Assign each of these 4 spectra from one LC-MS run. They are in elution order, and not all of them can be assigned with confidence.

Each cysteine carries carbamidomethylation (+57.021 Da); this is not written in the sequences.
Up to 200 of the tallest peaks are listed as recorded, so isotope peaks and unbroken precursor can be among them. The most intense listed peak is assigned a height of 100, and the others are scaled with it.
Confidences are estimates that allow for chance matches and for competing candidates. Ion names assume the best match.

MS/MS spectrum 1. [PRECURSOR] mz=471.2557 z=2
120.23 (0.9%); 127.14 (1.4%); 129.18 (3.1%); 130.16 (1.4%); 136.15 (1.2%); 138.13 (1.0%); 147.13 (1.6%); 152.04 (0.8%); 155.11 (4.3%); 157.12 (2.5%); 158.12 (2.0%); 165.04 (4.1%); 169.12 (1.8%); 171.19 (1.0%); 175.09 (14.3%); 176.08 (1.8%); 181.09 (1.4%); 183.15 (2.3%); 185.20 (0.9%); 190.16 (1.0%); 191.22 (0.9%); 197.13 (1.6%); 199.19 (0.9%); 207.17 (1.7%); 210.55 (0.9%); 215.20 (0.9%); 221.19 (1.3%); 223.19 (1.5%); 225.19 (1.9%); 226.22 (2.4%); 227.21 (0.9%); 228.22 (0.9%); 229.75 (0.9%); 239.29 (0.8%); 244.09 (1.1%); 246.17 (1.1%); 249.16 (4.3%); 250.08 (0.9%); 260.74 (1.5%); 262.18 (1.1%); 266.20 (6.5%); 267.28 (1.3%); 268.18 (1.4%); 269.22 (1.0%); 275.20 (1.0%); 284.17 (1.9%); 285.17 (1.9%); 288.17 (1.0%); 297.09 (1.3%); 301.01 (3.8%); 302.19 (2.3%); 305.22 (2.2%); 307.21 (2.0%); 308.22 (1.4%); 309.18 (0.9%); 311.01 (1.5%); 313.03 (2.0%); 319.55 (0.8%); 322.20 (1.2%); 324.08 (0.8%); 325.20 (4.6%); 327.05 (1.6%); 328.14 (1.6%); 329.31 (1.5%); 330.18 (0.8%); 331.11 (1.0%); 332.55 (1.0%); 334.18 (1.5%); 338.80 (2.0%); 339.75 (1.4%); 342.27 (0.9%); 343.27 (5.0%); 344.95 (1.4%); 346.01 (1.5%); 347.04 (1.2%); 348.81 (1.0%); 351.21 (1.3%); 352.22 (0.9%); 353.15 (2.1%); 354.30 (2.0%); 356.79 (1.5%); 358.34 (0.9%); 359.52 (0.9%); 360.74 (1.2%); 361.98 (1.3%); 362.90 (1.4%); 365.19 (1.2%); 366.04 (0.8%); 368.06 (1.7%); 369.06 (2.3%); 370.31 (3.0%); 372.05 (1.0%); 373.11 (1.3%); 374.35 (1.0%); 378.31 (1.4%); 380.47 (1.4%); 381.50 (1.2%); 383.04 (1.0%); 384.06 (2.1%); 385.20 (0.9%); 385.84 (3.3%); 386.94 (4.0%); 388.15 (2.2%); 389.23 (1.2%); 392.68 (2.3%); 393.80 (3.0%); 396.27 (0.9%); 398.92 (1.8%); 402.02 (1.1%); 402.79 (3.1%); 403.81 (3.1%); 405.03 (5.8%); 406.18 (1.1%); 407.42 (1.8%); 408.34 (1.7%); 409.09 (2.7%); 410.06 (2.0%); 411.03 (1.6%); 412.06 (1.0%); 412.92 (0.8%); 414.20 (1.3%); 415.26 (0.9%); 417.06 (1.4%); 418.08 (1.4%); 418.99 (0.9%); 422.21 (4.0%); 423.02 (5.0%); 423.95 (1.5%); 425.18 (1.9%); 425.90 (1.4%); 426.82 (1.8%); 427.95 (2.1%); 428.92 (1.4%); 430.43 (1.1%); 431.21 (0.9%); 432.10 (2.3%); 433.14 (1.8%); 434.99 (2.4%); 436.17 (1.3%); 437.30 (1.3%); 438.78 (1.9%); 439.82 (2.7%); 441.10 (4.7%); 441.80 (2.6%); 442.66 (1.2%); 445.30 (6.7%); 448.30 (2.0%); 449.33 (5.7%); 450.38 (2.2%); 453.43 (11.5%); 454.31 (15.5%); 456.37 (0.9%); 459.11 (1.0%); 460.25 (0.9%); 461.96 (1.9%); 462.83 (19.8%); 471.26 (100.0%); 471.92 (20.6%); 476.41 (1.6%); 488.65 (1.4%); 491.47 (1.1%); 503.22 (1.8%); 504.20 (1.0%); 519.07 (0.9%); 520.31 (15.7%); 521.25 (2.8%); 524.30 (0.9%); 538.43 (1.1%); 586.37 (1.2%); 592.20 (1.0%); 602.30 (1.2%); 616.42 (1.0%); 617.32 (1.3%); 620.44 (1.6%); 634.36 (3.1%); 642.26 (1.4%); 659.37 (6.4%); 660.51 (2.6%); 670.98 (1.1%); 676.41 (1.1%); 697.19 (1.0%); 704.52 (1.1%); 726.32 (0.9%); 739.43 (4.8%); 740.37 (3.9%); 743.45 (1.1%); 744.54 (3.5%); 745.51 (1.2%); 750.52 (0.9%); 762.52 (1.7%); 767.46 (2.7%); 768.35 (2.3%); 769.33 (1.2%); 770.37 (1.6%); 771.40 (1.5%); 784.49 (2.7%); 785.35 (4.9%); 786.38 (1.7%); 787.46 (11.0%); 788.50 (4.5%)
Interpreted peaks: 175.09 -> y1; 322.20 -> y2; 520.31 -> y4; 676.41 -> y5; 266.20 -> b2; 422.21 -> b3; 767.46 -> b6; 157.12 -> y1-H2O; 659.37 -> y5-NH3; 787.46 -> y6-NH3; 249.16 -> b2-NH3; 602.30 -> b5-H2O; 521.25 -> y4 M+1; 660.51 -> y5-NH3 M+1; 788.50 -> y6-NH3 M+1
Peptide call: HQRPTFR, probability 98%

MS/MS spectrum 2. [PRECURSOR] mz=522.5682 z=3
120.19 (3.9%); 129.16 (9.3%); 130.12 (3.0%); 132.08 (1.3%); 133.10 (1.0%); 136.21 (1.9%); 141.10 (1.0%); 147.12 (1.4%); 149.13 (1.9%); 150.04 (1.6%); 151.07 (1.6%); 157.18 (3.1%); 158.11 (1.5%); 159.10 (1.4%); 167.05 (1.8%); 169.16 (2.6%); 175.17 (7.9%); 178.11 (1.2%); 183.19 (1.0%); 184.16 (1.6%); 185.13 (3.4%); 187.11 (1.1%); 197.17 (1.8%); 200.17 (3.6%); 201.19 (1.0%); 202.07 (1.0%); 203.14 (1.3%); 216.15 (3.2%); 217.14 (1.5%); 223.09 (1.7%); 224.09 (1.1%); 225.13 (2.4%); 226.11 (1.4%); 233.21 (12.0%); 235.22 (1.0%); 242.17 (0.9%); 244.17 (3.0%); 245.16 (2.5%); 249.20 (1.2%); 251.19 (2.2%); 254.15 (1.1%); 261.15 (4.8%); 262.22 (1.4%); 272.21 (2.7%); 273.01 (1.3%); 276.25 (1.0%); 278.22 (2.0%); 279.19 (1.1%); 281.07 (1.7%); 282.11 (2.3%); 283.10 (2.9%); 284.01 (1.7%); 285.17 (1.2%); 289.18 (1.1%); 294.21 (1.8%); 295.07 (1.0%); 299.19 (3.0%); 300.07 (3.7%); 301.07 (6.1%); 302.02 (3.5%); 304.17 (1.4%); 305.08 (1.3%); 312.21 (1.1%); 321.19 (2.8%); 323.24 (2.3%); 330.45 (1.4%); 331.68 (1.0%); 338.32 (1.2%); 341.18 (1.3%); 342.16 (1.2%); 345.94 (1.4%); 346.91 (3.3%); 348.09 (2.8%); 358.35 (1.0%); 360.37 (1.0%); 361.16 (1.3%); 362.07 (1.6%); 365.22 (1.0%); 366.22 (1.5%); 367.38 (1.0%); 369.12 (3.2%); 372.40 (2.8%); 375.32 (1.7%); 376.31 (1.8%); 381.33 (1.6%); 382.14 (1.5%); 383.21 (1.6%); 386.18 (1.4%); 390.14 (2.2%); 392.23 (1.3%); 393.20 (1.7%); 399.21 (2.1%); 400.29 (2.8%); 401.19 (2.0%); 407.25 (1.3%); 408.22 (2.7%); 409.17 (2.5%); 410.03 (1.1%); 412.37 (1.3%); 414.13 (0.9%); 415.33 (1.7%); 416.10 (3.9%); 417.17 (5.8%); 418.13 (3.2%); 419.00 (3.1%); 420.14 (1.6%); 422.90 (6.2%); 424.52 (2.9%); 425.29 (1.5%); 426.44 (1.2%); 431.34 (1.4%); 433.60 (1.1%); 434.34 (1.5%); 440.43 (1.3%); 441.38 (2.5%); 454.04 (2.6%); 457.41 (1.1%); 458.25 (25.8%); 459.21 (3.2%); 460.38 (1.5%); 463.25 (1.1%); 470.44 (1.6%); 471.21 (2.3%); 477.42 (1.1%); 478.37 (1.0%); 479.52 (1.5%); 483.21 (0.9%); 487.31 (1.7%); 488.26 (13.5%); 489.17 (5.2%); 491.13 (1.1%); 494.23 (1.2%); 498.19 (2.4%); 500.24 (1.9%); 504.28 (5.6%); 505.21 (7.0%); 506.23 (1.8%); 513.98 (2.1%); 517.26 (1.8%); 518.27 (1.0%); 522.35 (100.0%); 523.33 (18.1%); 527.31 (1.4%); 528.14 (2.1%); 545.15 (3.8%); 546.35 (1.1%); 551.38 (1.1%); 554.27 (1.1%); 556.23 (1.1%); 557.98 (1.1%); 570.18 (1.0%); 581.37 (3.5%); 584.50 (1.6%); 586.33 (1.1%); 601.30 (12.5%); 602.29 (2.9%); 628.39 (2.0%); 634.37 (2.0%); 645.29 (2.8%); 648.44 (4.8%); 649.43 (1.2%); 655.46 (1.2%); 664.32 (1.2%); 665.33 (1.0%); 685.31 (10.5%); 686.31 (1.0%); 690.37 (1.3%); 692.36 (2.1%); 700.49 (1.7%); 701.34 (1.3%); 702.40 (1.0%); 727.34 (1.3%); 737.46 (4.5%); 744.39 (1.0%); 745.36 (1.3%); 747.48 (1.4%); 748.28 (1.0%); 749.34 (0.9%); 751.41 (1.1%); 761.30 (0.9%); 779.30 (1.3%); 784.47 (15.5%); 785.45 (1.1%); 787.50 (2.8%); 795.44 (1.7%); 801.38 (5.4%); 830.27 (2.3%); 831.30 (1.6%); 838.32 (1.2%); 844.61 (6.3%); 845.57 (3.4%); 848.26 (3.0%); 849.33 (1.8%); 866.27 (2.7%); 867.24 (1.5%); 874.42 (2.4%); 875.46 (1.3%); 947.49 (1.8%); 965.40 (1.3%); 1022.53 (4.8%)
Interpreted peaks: 175.17 -> y1; 289.18 -> y2; 417.17 -> y3; 488.26 -> y4; 601.30 -> y5; 700.49 -> y6; 787.50 -> y7; 874.42 -> y8; 545.15 -> b4; 779.30 -> b6; 866.27 -> b7; 965.40 -> b8; 399.21 -> y3-H2O; 471.21 -> y4-NH3; 848.26 -> b7-H2O; 120.19 -> immonium F; 489.17 -> y4 M+1; 546.35 -> b4 M+1; 602.29 -> y5 M+1; 849.33 -> b7-H2O M+1; 867.24 -> b7 M+1; 875.46 -> y8 M+1
Peptide call: CCSHFSSVLAQNR, probability 99%

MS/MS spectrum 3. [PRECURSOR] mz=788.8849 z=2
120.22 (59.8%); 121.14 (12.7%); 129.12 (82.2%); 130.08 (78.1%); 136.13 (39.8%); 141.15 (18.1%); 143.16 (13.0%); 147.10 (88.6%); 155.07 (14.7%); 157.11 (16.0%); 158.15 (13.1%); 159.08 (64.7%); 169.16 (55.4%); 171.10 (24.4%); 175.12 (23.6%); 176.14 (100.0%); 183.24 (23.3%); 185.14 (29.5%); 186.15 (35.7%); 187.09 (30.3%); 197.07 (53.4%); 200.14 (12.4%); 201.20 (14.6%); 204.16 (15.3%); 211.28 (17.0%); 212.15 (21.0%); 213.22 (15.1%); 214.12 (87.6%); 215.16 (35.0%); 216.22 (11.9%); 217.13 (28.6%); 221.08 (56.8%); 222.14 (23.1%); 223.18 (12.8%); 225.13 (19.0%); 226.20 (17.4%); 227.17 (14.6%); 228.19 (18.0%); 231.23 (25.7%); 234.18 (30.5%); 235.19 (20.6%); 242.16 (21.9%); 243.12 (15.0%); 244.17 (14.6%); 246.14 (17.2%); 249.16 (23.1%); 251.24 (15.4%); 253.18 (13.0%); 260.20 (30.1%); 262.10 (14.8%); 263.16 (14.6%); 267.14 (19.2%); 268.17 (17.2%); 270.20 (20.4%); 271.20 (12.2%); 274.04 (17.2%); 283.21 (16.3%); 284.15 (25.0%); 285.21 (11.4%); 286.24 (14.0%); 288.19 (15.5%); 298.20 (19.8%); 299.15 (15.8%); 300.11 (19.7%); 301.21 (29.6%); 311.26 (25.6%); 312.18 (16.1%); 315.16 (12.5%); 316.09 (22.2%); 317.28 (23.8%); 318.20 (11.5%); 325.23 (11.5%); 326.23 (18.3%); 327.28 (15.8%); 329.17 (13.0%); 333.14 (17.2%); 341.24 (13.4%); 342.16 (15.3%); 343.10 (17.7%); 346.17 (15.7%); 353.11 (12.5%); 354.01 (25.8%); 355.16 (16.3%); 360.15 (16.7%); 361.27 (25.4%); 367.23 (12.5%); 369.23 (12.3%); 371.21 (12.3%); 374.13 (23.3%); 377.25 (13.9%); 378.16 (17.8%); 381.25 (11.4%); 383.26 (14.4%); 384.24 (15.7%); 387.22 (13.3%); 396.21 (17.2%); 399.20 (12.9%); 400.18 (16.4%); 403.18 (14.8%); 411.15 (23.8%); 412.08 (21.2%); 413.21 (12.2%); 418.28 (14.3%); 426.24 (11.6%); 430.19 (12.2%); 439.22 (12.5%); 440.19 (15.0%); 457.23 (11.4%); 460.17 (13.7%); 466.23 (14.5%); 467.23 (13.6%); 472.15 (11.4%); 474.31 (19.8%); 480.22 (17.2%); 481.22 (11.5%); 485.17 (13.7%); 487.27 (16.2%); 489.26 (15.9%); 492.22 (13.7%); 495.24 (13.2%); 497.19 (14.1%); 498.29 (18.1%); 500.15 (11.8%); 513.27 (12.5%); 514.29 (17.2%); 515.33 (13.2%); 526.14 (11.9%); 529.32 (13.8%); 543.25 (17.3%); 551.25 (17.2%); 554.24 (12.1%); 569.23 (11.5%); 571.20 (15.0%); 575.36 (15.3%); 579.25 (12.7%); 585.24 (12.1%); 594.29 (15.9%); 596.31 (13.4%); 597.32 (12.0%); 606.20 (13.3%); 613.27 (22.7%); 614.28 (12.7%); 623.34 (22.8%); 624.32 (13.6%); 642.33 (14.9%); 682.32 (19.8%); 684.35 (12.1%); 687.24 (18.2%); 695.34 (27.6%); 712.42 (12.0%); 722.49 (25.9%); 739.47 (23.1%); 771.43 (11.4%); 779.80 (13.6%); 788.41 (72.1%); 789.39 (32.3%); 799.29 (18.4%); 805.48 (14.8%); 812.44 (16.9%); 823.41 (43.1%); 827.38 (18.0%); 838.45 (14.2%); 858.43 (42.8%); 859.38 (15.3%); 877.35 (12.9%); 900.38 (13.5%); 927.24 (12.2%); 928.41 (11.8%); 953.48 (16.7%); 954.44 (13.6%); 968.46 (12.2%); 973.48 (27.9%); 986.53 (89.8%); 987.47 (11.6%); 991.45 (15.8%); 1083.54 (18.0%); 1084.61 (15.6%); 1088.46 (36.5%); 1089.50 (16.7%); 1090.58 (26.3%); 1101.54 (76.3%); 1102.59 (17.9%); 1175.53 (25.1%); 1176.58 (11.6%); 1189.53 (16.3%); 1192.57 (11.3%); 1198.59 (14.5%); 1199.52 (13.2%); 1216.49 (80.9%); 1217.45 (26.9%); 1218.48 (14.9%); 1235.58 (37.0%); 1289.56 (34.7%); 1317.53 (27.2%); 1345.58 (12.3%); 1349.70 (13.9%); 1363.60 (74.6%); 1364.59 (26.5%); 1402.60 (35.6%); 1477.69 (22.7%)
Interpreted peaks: none made
Peptide call: no confident match

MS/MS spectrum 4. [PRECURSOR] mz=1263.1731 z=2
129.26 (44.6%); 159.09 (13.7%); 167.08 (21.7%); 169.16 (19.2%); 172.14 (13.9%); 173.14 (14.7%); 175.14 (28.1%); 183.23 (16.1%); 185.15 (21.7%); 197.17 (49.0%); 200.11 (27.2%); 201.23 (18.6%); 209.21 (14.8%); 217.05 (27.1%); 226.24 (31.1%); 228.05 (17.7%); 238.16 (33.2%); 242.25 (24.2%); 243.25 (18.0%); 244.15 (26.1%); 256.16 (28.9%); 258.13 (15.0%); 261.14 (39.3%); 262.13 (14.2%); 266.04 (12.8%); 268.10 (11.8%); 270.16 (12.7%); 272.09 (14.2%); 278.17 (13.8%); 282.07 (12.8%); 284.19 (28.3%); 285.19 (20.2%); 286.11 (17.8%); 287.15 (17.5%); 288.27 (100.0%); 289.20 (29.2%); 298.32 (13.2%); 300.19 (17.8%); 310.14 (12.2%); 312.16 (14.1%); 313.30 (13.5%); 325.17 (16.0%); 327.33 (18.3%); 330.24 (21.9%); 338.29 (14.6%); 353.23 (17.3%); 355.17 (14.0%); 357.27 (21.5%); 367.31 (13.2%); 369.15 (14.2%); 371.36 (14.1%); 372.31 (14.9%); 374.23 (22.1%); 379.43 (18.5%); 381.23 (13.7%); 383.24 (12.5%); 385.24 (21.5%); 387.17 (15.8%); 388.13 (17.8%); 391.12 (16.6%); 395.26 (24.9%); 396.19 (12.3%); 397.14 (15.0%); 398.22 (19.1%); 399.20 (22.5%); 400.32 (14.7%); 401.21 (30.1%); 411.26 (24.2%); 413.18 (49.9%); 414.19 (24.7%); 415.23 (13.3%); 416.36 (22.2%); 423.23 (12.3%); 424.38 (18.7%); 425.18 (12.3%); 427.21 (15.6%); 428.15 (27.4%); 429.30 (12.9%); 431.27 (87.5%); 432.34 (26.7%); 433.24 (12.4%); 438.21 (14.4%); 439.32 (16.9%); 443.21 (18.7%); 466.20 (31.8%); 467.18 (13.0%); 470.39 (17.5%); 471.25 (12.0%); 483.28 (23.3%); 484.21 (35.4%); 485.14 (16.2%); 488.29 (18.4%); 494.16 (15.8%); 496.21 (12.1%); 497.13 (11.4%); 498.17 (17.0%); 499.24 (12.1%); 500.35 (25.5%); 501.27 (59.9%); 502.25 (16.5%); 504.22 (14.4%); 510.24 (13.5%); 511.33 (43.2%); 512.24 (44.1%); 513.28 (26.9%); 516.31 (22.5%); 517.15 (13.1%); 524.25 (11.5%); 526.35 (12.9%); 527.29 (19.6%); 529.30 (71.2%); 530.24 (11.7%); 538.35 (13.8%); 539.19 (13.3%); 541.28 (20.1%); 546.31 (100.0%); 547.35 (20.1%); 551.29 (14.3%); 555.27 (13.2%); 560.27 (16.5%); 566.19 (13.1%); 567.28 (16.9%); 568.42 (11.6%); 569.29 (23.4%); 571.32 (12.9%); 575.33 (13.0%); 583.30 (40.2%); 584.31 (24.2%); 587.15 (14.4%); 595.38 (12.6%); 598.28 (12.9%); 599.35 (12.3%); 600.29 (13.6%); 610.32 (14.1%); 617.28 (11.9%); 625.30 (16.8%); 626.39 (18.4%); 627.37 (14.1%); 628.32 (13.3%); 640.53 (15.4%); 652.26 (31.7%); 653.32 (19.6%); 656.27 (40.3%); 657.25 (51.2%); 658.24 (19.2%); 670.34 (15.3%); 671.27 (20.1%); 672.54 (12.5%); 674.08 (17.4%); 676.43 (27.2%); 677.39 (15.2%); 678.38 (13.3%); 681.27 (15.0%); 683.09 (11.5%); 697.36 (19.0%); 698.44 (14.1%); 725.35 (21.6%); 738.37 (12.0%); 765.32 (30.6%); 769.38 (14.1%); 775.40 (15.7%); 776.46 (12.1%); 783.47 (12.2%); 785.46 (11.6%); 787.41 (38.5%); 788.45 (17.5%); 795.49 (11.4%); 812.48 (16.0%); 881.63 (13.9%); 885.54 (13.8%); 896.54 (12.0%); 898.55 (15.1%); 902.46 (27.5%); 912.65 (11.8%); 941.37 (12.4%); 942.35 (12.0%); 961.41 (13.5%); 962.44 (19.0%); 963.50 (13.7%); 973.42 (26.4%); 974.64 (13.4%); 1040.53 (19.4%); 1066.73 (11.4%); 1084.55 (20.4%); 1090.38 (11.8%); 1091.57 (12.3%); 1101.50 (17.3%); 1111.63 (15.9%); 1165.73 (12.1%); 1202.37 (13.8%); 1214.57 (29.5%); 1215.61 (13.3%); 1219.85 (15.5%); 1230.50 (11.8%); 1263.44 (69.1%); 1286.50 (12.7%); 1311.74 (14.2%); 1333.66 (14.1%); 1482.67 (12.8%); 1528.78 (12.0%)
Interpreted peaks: 261.14 -> y2; 374.23 -> y3; 431.27 -> y4; 546.31 -> y5; 787.41 -> y7; 902.46 -> y8; 973.42 -> y9; 1101.50 -> y10; 1214.57 -> y11; 200.11 -> b2; 287.15 -> b3; 529.30 -> b5; 626.39 -> b6; 725.35 -> b7; 812.48 -> b8; 1040.53 -> b10; 1111.63 -> b11; 1311.74 -> b13; 244.15 -> y2-NH3; 413.18 -> y4-H2O; 769.38 -> y7-H2O; 1084.55 -> y10-NH3; 270.16 -> b3-NH3; 398.22 -> b4-H2O; 399.20 -> b4-NH3; 511.33 -> b5-H2O; 512.24 -> b5-NH3; 795.49 -> b8-NH3; 172.14 -> a2; 501.27 -> a5; 656.27 -> y6-H2O or b13^2; 432.34 -> y4 M+1; 530.24 -> b5 M+1; 547.35 -> y5 M+1; 788.45 -> y7 M+1; 1215.61 -> y11 M+1
Peptide call: KASELPVSEVASILQADLQN[Deamidated]GLNK, probability 98%

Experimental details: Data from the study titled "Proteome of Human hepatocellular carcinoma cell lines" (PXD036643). Material from Homo sapiens was analysed. The sample: run type: fraction series; strain: HCCLM3; material: cultured cells; health: hepatocellular carcinoma; medium: DMEM with 10% fetal bovine serum; extract: whole-cell lysate tryptic peptides, high-pH reversed-phase fractionated; fraction: 5. enzyme=trypsin. Measured on Q Exactive HF (HCD). Low-resolution MS/MS; allow 0.5 m/z on fragment masses.